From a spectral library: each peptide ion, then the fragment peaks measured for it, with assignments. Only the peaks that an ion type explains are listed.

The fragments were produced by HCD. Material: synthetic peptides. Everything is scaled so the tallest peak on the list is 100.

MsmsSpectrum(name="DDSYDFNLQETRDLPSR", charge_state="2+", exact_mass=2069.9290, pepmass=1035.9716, productMz=np.array([112.086, 136.075, 175.118, 231.059, 262.118, 290.098, 300.082, 318.092, 342.176, 359.203, 366.127, 454.278, 463.146, 472.288, 482.274, 551.284, 569.304, 587.312, 596.185, 607.829, 664.852, 725.239, 726.385, 729.379, 729.868, 738.384, 787.377, 795.894, 827.430, 844.458, 911.937, 912.425, 920.945, 956.477, 969.951, 978.460, 1026.976, 1027.461, 1084.542, 1101.559, 1197.620, 1311.658, 1458.722, 1484.644, 1573.769, 1582.621, 1599.645]), i=np.array([2, 12, 25, 8, 4, 4, 7, 15, 10, 27, 6, 4, 5, 100, 4, 4, 4, 10, 10, 5, 5, 4, 5, 7, 6, 93, 4, 7, 11, 6, 5, 5, 94, 10, 5, 50, 15, 25, 12, 4, 11, 13, 4, 9, 8, 5, 30]), assignment=["immonium R-NH3", "immonium Y", "y1", "b2", "FN internal", "a3", "b3-H2O", "b3", "y3-NH3", "y3", "DSY internal", "y4-H2O", "b4-H2O", "y4", "RDLP internal", "y9^2", "y5-H2O", "y5", "b5", "y10^2", "y11^2", "b6-H2O", "y6-NH3", "y12-H2O^2", "y12-NH3^2", "y12^2", "y13-NH3^2", "y13^2", "y7-NH3", "y7", "y15-H2O^2", "y15-NH3^2", "y15^2", "y8-NH3", "y16-NH3^2", "y16^2", "parent-H2O^2", "parent-NH3^2", "y9-NH3", "y9", "y10-NH3", "y11-NH3", "y12-NH3", "b12", "y13-NH3", "b13-NH3", "b13"])
Confidence: confident